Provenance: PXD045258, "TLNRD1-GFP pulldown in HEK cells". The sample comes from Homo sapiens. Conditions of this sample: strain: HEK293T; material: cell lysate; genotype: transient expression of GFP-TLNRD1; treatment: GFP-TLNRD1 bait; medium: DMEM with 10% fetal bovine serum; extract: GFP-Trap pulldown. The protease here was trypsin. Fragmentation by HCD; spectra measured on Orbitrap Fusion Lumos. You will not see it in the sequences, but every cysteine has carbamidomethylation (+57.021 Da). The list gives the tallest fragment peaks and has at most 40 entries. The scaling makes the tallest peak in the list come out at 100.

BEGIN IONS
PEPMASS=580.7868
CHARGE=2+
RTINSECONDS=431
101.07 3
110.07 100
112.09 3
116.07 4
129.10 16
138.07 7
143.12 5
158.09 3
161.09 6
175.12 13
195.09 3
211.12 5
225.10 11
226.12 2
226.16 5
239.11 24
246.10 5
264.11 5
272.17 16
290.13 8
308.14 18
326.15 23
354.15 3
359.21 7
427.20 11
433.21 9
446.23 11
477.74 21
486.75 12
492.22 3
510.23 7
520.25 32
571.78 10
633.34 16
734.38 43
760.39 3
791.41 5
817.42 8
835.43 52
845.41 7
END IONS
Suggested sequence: TSHTTISGGGSR
Posterior probability: 0.99
Close rivals: none
Mods: none
Molecular formula: C45H77N17O19
Intensity explained: 78%
Backbone bonds with an ion: 7 of 11
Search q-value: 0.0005
From protein: Keratin, type II cytoskeletal 1 (KRT1, P04264)
Cleavage: one end was not made by the enzyme
Residues the ladder does not order: T1-S2, G8-S11
Fragment annotation: 110.07 is Imm-H, 112.09 is Imm-R-NH3, 158.09 is y1-NH3, 161.09 is a2, 175.12 is y1, 211.12 is int HT-CO, 225.10 is int SH, 239.11 is int HT, 308.14 is b3-H2O, 326.15 is b3, 427.20 is b4, 433.21 is y5, 477.74 is y10-H2O++, 486.75 is y10++, 510.23 is b5-H2O, 520.25 is y6, 571.78 is prec-H2O++, 633.34 is y7, 734.38 is y8, 817.42 is y9-H2O, 835.43 is y9